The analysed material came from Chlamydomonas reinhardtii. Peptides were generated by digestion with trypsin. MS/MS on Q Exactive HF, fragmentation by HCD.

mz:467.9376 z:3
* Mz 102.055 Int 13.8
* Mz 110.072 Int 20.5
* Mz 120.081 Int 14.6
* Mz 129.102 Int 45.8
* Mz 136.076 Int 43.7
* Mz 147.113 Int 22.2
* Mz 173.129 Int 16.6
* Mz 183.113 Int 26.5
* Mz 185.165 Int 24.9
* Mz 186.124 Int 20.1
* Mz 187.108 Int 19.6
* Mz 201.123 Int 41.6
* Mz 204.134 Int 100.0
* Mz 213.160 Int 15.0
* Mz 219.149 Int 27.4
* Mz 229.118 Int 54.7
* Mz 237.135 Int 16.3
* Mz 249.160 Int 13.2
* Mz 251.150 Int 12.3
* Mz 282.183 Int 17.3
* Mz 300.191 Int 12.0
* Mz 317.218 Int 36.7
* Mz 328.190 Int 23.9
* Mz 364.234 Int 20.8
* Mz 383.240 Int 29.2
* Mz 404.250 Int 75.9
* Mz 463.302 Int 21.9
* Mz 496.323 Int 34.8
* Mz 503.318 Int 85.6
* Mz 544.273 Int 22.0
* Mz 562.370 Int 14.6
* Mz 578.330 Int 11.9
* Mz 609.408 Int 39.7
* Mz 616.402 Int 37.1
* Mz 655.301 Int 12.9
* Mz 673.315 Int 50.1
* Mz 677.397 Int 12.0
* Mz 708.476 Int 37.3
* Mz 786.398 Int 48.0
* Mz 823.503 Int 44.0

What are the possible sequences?
KAQTDELIVSIGK, firm

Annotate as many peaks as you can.
- 147.113: y1
- 204.134: y2
- 317.218: y3
- 404.250: y4
- 503.318: y5
- 616.402: y6
- 544.273: b5
- 673.315: b6
- 786.398: b7
- 129.102: y1-H2O
- 186.124: y2-H2O
- 187.108: y2-NH3
- 300.191: y3-NH3
- 183.113: b2-NH3
- 655.301: b6-H2O
- 173.129: int(SI-CO)
- 185.165: int(IV-CO)
- 201.123: int(SI)
- 213.160: int(IV)
- 102.055: immonium E
Probably co-isolated: LDVLLHVK, charge 2, m/z 468.80; its peaks: b2 229.118, y3 383.240, y4 496.323, y5 609.408, y6 708.476, y7 823.503